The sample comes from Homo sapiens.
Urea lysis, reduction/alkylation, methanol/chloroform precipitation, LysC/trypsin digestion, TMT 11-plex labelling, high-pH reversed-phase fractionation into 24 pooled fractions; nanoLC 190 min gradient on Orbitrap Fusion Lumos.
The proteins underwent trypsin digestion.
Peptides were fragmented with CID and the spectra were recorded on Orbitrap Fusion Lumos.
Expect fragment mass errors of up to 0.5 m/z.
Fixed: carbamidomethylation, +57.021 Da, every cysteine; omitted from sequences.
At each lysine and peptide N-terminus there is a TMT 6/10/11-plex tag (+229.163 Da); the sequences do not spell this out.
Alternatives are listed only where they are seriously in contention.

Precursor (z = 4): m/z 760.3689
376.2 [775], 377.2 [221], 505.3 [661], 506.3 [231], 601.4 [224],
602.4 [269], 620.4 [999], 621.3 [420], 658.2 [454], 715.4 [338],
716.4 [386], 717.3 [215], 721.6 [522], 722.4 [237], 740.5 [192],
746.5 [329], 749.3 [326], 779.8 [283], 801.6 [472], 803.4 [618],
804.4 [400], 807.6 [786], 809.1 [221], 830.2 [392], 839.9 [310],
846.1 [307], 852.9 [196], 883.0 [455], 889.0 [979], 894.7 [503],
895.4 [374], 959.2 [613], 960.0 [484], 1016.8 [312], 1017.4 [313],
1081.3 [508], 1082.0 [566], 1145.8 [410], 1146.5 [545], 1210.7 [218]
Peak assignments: 376.2 = y1; 505.3 = y2; 620.4 = y3; 749.3 = y4; 601.4 = b4; 716.4 = b5; 803.4 = b6; 779.8 = b11^2; 830.2 = b12^2; 894.7 = b13^2; 959.2 = b14^2; 1016.8 = b15^2; 1081.3 = b16^2; 1145.8 = b17^2; 602.4 = y3-H2O; 377.2 = y1+i; 506.3 = y2+i; 621.3 = y3+i; 717.3 = b5+i; 804.4 = b6+i
Rank 1: NGSLDSPGKQDTEEDEEEDEK, 0.99
Molecular formula: C116[13C]12H203N28[15N]3O53 | Theoretical neutral mass: 3037.4456 Da | Mass error: +0.3 ppm | Matched intensity: 51% | Bonds covered: 13 of 20 | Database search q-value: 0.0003 | Order not fixed by the main ion series: N1-L4, P7-D11